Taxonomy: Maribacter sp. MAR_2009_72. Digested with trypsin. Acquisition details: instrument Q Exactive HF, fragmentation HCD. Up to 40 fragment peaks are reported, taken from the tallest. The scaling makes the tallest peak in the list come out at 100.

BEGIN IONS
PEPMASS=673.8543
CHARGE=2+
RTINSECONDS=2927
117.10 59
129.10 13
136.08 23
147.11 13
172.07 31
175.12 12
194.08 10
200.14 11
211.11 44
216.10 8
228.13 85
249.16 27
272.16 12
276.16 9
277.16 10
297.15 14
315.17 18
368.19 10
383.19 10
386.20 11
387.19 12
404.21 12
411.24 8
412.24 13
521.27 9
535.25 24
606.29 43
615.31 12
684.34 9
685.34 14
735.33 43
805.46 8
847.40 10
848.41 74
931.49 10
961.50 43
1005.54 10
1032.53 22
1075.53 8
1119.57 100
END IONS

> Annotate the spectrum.
ion	m/z
y_1 +K	147.11
y_2 +E	276.16
y_3 +Q	404.21
y_4 +M	535.25
y_5 +A	606.29
y_6 +E	735.33
y_7 +L	848.41
y_8 +L	961.50
y_9 +A	1032.53
y_10 +S	1119.57
b_2 +VQ	228.13
b_3 +S	315.17
b_4 +A	386.20
y_1-H2O	129.10
y_3-NH3	387.19
y_11-H2O^2+	615.31
b_2-NH3	211.11
b_3-H2O	297.15
b_4-H2O	368.19
a_2	200.14
int(QS)	216.10
int(SAL)	272.16

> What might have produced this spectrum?
VQSALLEAMQEK [confident, 99%]

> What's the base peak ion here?
At m/z 1119.57 the ion is y_10, which denotes the last 10 residues (SALLEAMQEK), charge 1+.

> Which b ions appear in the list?
b2, b3 and b4.